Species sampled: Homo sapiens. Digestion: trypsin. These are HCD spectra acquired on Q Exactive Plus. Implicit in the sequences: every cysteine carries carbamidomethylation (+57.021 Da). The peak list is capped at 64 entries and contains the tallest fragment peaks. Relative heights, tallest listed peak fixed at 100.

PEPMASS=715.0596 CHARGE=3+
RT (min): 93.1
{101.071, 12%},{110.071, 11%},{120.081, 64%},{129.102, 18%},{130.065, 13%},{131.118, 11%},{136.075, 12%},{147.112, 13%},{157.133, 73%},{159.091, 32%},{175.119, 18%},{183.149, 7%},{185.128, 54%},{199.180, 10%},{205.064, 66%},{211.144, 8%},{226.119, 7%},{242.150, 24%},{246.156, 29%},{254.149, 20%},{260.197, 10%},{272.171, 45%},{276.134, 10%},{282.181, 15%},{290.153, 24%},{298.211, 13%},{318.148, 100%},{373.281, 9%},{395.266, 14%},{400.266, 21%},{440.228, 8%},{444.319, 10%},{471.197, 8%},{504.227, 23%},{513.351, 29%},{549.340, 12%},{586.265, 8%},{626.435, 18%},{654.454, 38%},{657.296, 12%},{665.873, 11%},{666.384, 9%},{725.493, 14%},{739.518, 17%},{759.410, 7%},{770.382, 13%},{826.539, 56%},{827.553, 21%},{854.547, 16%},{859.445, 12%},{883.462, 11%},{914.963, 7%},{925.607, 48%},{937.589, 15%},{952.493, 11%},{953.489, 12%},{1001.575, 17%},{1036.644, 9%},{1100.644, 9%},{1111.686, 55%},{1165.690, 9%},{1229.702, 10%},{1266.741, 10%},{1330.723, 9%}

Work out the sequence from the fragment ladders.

For the precursor at m/z 715.0596 in charge state 3+, the neutral mass is 2142.157 Da.

The y series is read from the C-terminus and starts from water plus a proton (19.018):
y1 175.119: +156.101 = R
y2 272.171: +97.052 = P
y3 400.266: +128.095 = K
y4 513.351: +113.085 = L/I
y5 626.435: +113.084 = L/I
y6 739.518: +113.083 = L/I
y7 854.547: +115.029 = D
y8 1001.575: +147.028 = M(+15.99)
y9 1100.644: +99.069 = V
y10 1229.702: +129.058 = E
From the last y ion to the intact peptide (MH+): 913.46 = residues left unassigned

b series read N-terminus first; origin at a proton (1.007):
b2 185.128: +184.121 = a mass that would fit A + L/I
b3 298.211: +113.083 = L/I

Given the precursor mass, the b ion at 298.211 and the y ion at 1229.702 break bonds that are 616.26 apart: residues left unassigned

Reading, N- to C-terminus: <184.121>L<616.26>EVM[Oxidation]DLLLKPR (unresolved stretches are given as masses). L stands for leucine or isoleucine, which have the same mass.

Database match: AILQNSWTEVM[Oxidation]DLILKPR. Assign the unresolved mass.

Gap 184.121 -> AI (184.121)
Gap 616.26 -> QNSWT (616.261)
The peptide's calculated mass is 2142.151 Da.

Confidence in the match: confident, 99%
Peak identities: 101.071 Imm-Q, 157.133 a2, 159.091 Imm-W, 175.119 y1, 185.128 b2, 272.171 y2, 298.211 b3, 400.266 y3, 513.351 y4, 626.435 y5, 665.873 y11^2+, 739.518 y6, 854.547 y7, 859.445 y14^2+, 914.963 y15-17^2+, 1001.575 y8, 1036.644 y9-64, 1100.644 y9, 1165.690 y10-64, 1229.702 y10, 1266.741 y11-64, 1330.723 y11